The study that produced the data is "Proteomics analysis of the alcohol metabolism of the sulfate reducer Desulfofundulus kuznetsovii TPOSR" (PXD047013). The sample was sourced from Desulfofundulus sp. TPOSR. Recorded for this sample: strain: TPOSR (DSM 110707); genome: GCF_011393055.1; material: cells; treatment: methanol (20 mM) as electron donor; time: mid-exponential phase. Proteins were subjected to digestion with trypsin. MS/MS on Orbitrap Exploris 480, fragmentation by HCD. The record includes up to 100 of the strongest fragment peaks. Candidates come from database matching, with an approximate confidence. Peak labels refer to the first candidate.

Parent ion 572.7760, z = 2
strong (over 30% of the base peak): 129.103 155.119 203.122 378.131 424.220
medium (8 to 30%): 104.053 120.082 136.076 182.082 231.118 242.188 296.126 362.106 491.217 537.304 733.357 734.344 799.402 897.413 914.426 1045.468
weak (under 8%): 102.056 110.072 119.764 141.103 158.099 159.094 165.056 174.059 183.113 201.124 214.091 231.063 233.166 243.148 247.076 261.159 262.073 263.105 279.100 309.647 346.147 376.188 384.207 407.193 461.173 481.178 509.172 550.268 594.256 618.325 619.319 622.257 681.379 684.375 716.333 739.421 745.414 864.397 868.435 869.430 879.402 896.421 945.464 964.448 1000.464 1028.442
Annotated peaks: immonium M at 104.053; immonium F at 120.082; immonium Y at 136.076; y1 at 182.082; a2 at 203.122; int. DD at 231.063; b2 at 231.118; int. FL-CO at 233.166; int. LK at 242.188; int. KN at 243.148; int. MD at 247.076; int. FL at 261.159; int. DF at 263.105; y2-NH3 at 279.100; y2 at 296.126; b3 at 346.147; int. MDD at 362.106; int. DFL at 376.188; int. DDF at 378.131; y3-NH3 at 407.193; y3 at 424.220; b4 at 461.173; int. DDFL at 491.217; int. MDDF at 509.172; y4 at 537.304; y5 at 684.375; y6 at 799.402; y7-H2O at 896.421; y7-NH3 at 897.413; y7 at 914.426; b8-H2O at 945.464; y8-NH3 at 1028.442; y8 at 1045.468
Suggested sequence: VMDDFLKNY, probability 99%
Elemental formula: C52H77N11O16S
Theoretical neutral mass: 1143.5270 Da
Intensity explained: 65%
Bonds covered: 8 of 8
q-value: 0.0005
Peptide ends: one end was not made by the enzyme